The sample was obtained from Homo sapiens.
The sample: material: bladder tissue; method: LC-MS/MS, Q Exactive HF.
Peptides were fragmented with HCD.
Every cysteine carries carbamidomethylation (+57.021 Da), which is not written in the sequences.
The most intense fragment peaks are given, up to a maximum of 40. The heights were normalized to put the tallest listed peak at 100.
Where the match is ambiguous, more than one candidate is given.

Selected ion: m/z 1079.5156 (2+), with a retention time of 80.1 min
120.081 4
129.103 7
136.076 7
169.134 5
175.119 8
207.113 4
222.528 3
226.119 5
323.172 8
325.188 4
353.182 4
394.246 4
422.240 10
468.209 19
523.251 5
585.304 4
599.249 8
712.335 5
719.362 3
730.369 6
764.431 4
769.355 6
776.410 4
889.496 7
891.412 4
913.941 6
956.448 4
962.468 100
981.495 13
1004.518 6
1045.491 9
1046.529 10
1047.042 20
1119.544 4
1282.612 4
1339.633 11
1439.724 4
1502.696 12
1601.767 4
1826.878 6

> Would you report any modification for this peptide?
No, none to report.

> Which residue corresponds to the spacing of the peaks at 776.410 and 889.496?
The gap comes to 113.086. The residue that fits is leucine or isoleucine (L/I), residue mass 113.084.

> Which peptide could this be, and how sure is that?
AYPPQVYGYDDLQMLQTR (confidence 99%)

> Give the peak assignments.
962.468 (y16^2), 1502.696 (y12), 1339.633 (y11), 422.240 (internal-PPQV), 323.172 (internal-PPQ), 175.119 (y1), 889.496 (y7), 136.076 (immonium Y), 913.941 (y15^2), 1004.518 (y8), 1826.878 (y15), 226.119 (internal-PQ), 1119.544 (y9), 585.304 (internal-PPQVY), 776.410 (y6), 1601.767 (y13), 325.188 (internal-PQV), 207.113 (a2), 1282.612 (y10)

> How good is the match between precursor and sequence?
Compared with the calculated m/z (1079.5173), the error amounts to -1.6 ppm.